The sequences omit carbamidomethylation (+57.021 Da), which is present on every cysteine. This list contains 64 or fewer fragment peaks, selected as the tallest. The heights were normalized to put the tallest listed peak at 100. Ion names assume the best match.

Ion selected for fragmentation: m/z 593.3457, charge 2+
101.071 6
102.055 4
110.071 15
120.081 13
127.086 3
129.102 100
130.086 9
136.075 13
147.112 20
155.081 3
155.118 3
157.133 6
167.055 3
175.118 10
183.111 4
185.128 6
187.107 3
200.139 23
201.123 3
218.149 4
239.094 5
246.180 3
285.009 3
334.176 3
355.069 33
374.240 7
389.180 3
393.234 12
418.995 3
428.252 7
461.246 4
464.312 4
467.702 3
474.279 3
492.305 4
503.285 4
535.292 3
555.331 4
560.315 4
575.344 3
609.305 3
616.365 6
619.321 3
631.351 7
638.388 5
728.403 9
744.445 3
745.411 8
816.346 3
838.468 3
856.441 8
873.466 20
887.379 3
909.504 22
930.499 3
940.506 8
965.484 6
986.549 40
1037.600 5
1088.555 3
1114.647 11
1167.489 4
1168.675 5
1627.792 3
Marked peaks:
y1 147.112
y2 246.180
y4 374.240
y5 503.285
y6 616.365
y7 745.411
y8 873.466
y9 986.549
y10 1114.647
b2 200.139
b9 940.506
y1-H2O 129.102
y1-NH3 130.086
y8-NH3 856.441
b2-NH3 183.111
immonium Q 101.071
immonium E 102.055
ID: AKLQELEGAVK
ID confidence: almost certain
Mods: none; Elemental formula: C52H92N14O17; Monoisotopic mass: 1184.6765 Da; Error: +0.3 ppm; Bond coverage: 9 of 10; Order not fixed by the main ion series: G8-A9

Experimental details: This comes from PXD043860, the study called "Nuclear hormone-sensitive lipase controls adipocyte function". The sample analysed here came from Homo sapiens. The peptides come from proteins digested with trypsin. These spectra were measured on Q Exactive. Processing: isotope clusters collapsed and converted to charge 1; other peaks left as measured.